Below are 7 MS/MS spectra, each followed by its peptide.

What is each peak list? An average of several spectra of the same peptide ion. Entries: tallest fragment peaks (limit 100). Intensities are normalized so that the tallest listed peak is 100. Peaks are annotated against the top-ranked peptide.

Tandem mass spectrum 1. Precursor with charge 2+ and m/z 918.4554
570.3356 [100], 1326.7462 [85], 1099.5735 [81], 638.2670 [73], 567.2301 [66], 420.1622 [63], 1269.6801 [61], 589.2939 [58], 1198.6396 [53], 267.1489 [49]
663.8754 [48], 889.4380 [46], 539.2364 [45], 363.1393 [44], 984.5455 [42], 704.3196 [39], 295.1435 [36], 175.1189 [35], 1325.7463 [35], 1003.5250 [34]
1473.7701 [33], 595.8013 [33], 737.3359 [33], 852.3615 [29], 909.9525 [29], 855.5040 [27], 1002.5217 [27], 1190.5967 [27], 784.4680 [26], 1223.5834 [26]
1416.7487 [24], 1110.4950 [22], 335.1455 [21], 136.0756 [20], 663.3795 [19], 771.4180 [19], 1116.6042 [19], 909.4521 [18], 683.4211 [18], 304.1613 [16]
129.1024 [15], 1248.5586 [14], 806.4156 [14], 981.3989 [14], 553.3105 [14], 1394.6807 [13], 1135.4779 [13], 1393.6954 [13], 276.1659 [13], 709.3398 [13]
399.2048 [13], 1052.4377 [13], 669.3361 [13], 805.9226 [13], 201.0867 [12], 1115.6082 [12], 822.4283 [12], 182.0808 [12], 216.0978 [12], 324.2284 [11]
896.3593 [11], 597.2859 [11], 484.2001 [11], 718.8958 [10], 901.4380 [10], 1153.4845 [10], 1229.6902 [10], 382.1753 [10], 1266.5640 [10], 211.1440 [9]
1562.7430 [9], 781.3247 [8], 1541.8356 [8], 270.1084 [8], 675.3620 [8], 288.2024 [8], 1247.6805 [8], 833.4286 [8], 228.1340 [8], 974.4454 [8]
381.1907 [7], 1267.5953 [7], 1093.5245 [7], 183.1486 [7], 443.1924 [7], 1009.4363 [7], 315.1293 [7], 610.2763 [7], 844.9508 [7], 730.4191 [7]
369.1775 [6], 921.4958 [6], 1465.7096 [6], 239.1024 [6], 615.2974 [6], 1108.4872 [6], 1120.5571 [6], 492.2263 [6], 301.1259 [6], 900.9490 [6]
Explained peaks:
175.1189 y1
183.1486 internal-LP-CO
201.0867 internal-EA
211.1440 internal-LP
228.1340 internal-NL
288.2024 y2
335.1455 a3
363.1393 b3
420.1622 b4
539.2364 a5
553.3105 y5-NH3
567.2301 b5
570.3356 y5
610.2763 a6
638.2670 b6
683.4211 y6
709.3398 a7
737.3359 b7
784.4680 y7
805.9226 y15++
806.4156 y15++ 13C
852.3615 b8
855.5040 y8
909.4521 prec-H2O++
909.9525 prec-H2O++ 13C
981.3989 b9
984.5455 y9
1052.4377 b10
1099.5735 y10
1135.4779 b11-H2O
1153.4845 b11
1198.6396 y11
1248.5586 b12-H2O
1266.5640 b12
1269.6801 y12
1416.7487 y13
1473.7701 y14
Candidate: Q(-17.03)NHGFAVDEATLPANLR, probability 0.99
PTMs: cyclisation to pyroglutamate on Q1
Order not shown by the fragments: Q1-N2, P13-N15

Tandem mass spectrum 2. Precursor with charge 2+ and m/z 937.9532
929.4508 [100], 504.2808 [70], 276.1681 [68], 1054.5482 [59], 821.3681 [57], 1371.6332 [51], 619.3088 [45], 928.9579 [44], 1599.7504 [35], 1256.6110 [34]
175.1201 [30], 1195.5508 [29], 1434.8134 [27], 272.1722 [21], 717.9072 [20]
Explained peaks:
175.1201 y1
276.1681 y2
504.2808 y4
619.3088 y5
821.3681 y7
928.9579 prec-H2O++
929.4508 prec-NH3++
1054.5482 b10
1256.6110 b12
1371.6332 b13
1599.7504 b15
Candidate: RAHGFAVSLDSDDVETR, probability 0.90
PTMs: none
Order not shown by the fragments: R1-D10, S11-D12, V14-E15

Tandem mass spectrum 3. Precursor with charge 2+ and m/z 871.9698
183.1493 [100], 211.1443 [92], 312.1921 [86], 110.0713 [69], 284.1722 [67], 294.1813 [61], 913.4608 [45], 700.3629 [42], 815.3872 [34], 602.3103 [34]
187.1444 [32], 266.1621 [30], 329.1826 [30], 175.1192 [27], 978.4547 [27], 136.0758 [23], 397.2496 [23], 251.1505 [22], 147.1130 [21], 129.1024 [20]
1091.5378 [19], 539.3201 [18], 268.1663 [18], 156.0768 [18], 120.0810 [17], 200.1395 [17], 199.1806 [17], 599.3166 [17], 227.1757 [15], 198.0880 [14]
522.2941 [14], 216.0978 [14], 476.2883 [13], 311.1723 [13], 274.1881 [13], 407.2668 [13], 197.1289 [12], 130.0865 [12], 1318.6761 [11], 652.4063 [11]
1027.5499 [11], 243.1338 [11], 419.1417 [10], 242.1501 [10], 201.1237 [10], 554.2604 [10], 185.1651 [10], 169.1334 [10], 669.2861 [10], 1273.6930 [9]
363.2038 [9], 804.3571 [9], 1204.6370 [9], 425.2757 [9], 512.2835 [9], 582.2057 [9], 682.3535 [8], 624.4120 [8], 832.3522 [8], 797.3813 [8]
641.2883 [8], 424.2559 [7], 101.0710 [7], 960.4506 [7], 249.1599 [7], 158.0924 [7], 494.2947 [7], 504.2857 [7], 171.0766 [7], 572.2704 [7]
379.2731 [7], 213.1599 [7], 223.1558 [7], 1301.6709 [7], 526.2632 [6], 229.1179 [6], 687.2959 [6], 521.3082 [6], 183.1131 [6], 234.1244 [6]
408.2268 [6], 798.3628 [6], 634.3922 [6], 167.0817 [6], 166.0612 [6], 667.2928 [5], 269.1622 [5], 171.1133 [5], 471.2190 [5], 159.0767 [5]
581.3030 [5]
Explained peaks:
110.0713 immonium H
129.1024 y1-H2O
130.0865 y1-NH3
136.0758 immonium Y
147.1130 y1
183.1493 a2
199.1806 internal-LL-CO
201.1237 internal-DL-CO
211.1443 b2
223.1558 internal-LH-CO
227.1757 internal-LL
229.1179 internal-DL
251.1505 internal-LH
266.1621 y2-H2O
284.1722 y2
294.1813 b3-H2O
311.1723 internal-TIN-H2O
312.1921 b3
329.1826 internal-TIN
407.2668 b4-H2O
419.1417 internal-N(+0.98)TSD
425.2757 b4
504.2857 internal-NLLY
512.2835 y4
521.3082 b5-H2O
522.2941 b5-NH3
539.3201 b5
581.3030 y5-H2O
599.3166 y5
624.4120 a6
634.3922 b6-H2O
652.4063 b6
682.3535 y6-H2O
700.3629 y6
797.3813 y7-H2O
798.3628 y7-NH3
815.3872 y7
960.4506 y8-H2O
978.4547 y8
1091.5378 y9
1318.6761 y11
Candidate: PLTINLLYN(+0.98)TSDLHK, probability 0.99
PTMs: deamidation on N9
Order not shown by the fragments: P1-L2, D12-L13

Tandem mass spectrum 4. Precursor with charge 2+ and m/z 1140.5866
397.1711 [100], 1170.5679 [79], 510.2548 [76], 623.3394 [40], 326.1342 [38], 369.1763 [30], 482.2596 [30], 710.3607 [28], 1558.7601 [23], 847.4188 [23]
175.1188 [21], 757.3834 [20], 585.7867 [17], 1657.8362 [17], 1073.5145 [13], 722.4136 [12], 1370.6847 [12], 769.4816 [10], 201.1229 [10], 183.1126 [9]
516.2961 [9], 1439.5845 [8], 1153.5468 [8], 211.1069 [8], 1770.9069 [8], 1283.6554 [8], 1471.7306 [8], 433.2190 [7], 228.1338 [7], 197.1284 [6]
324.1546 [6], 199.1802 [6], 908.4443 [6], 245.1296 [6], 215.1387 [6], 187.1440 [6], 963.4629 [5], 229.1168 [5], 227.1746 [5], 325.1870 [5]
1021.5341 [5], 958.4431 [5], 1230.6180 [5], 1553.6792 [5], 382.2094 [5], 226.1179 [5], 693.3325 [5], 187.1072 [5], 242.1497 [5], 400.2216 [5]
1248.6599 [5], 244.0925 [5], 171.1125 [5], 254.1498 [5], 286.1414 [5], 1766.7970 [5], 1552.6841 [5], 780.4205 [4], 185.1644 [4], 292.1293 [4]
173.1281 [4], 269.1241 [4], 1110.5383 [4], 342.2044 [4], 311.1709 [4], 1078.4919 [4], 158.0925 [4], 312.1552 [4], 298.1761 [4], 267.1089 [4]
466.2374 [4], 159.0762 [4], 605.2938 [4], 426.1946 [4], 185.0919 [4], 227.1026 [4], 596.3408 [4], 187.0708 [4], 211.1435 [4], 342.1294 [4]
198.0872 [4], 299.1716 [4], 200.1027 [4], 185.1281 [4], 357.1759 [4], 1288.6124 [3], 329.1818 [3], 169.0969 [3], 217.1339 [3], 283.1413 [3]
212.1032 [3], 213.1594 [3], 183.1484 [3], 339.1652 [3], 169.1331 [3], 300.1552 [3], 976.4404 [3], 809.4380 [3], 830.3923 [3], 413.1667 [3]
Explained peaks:
158.0925 y1-NH3
159.0762 internal-DA-CO
169.0969 internal-VS-H2O
173.1281 internal-SL-CO
175.1188 y1
183.1126 a2
183.1484 internal-LP-CO
185.1281 internal-AI
185.1644 internal-IV-CO
187.0708 internal-DA
187.1072 internal-VS
199.1802 internal-II-CO
201.1229 internal-SL
211.1069 b2
211.1435 internal-LP
213.1594 internal-IV
217.1339 internal-PF-CO
227.1026 internal-PE
227.1746 internal-II
245.1296 internal-PF
267.1089 internal-EH
286.1414 internal-VDA
292.1293 internal-YQ
298.1761 internal-SLP
300.1552 internal-DAI
324.1546 internal-PPE
326.1342 b3
369.1763 a4
397.1711 b4
466.2374 y3
482.2596 a5
510.2548 b5
623.3394 b6
693.3325 y5-NH3
710.3607 y5
722.4136 b7
809.4380 b8
830.3923 y6-NH3
847.4188 y6
958.4431 y7-H2O
1073.5145 y8
1153.5468 y9-NH3
1170.5679 y9
1283.6554 y10
1370.6847 y11
1471.7306 y12
1558.7601 y13
1657.8362 y14
1770.9069 y15
Candidate: Q(-17.03)VDAIIVSTSLPPEHPFYQR, probability 0.99
PTMs: cyclisation to pyroglutamate on Q1
Order not shown by the fragments: Q1-V2, P13-E14, P16-F17, Y18-Q19

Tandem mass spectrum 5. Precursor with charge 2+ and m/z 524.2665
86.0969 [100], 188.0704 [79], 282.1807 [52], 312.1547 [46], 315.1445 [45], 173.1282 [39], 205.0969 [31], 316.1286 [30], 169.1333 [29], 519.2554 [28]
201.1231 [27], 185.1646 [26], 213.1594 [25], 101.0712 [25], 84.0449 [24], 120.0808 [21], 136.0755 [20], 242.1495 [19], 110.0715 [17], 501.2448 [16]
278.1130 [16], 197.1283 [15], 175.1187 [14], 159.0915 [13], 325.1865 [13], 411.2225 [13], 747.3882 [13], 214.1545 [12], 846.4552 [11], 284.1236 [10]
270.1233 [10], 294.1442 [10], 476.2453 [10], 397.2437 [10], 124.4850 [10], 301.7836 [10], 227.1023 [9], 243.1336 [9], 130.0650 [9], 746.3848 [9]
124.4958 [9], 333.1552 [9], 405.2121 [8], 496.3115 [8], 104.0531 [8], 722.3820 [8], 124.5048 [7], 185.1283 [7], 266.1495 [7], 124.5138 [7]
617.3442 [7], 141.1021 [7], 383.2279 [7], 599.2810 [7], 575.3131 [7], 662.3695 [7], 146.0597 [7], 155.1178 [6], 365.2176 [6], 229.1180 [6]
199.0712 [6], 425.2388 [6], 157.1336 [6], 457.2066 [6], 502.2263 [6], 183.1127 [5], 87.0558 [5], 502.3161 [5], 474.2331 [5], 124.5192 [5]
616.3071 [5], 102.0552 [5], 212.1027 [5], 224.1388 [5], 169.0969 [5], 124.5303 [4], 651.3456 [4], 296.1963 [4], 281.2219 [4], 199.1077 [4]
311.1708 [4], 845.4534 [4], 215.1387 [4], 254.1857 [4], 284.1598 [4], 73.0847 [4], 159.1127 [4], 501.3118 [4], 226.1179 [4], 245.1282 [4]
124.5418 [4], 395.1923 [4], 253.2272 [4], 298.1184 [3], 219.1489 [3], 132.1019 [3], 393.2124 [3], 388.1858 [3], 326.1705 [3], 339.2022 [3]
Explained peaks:
84.0449 immonium Q-NH3
86.0969 immonium L/I
87.0558 immonium N
101.0712 a1
136.0755 immonium Y
159.0915 immonium W
205.0969 y1
214.1545 a2
224.1388 b2-H2O
242.1495 b2
311.1708 internal-NPV
315.1445 y2-H2O
316.1286 y2-NH3
325.1865 internal-PVQ
333.1552 y2
388.1858 b3-NH3
405.2121 b3
474.2331 internal-YNPV
501.2448 b4-H2O
502.2263 b4-NH3
519.2554 b4
599.2810 b5-NH3
616.3071 b5
Candidate: QLYNPVQW, probability 0.99
PTMs: none
Order not shown by the fragments: Q1-L2

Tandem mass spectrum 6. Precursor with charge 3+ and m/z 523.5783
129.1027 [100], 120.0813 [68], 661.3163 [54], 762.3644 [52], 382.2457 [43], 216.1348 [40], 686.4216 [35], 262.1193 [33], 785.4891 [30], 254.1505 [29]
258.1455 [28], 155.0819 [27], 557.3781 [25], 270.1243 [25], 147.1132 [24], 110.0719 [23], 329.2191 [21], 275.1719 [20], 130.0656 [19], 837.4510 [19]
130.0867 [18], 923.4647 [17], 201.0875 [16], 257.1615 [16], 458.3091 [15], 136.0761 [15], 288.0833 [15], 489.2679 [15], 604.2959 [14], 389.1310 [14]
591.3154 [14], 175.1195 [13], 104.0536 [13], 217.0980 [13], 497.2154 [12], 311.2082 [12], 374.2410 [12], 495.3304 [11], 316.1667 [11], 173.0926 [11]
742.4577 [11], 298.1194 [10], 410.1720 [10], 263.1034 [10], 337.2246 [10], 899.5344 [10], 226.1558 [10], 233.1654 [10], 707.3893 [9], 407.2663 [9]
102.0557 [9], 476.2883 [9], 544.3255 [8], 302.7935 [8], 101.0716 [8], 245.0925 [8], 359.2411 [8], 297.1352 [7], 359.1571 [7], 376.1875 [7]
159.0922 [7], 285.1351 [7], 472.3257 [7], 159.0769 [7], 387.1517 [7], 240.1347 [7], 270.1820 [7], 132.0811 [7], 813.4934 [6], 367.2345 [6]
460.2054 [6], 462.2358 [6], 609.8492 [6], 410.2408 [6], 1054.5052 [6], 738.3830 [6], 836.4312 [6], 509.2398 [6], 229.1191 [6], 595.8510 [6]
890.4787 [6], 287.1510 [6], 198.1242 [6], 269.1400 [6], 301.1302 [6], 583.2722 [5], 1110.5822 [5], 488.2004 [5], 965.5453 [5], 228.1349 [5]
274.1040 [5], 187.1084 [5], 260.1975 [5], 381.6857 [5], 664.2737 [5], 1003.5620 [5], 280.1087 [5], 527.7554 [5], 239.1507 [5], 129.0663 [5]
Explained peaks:
101.0716 a1
102.0557 immonium E
104.0536 immonium M
110.0719 immonium H
120.0813 immonium F
129.1027 y1-H2O
130.0867 y1-NH3
136.0761 immonium Y
147.1132 y1
159.0922 immonium W
260.1975 y2
287.1510 a2
297.1352 b2-H2O
298.1194 b2-NH3
407.2663 y3
462.2358 y7++
497.2154 b4-H2O
527.7554 y8++
544.3255 y4
583.2722 y9-H2O++
707.3893 y5
836.4312 y6
923.4647 y7
1054.5052 y8
Candidate: QWAEMSEYHFLK, probability 0.99
PTMs: none
Order not shown by the fragments: Q1-E4

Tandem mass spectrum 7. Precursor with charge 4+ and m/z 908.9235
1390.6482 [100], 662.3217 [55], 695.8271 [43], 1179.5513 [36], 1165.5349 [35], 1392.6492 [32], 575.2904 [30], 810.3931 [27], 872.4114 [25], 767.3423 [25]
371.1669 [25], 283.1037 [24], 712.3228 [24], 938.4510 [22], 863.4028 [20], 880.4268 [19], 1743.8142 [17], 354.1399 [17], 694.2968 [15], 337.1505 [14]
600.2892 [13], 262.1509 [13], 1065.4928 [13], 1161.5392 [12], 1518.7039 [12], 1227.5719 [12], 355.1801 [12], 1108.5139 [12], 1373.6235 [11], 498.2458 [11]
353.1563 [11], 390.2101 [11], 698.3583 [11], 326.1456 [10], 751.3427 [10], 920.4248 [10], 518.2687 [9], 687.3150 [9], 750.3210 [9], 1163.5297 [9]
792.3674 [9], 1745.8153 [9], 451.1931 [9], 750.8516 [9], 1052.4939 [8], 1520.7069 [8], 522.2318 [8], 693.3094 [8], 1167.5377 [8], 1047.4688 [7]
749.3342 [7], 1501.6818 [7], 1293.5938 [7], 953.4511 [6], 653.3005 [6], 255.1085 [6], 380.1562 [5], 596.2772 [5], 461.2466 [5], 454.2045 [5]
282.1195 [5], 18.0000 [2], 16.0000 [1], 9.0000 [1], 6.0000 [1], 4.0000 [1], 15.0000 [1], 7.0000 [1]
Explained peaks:
262.1509 y2
282.1195 b4-H2O
283.1037 b4-NH3
353.1563 b5-H2O
354.1399 b5-NH3
371.1669 b5
390.2101 y3
451.1931 b6-NH3
454.2045 internal-PQGGN
461.2466 y4
518.2687 y5
522.2318 b7-NH3
575.2904 y6
596.2772 b8
653.3005 b9
662.3217 y7
687.3150 y14-NH3++
695.8271 y14++
749.3342 b10-H2O
750.3210 b10-NH3
750.8516 y15-H2O++
751.3427 y15-NH3++
767.3423 b10
792.3674 y8-NH3
863.4028 b11-NH3
872.4114 y17++
880.4268 b11
920.4248 b12-NH3
1108.5139 y11
1161.5392 b15-H2O
1165.5349 y12
1179.5513 b15
1227.5719 y24++
1293.5938 y13
1373.6235 y14-NH3
1390.6482 y14
1501.6818 b19-NH3
1518.7039 b19
1743.8142 y17
Candidate: QGGGAPAGGNIGGGQPQGGWGQPQQPQGGNQFSGGAQSR, probability 0.90
PTMs: none
Order not shown by the fragments: Q1-A5, P6-G8, G12-Q15, P16-G19, W20-Q22, P23-Q25, G29-F32, S38-R39

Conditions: Taxon: Escherichia coli. Fragmentation technique: HCD.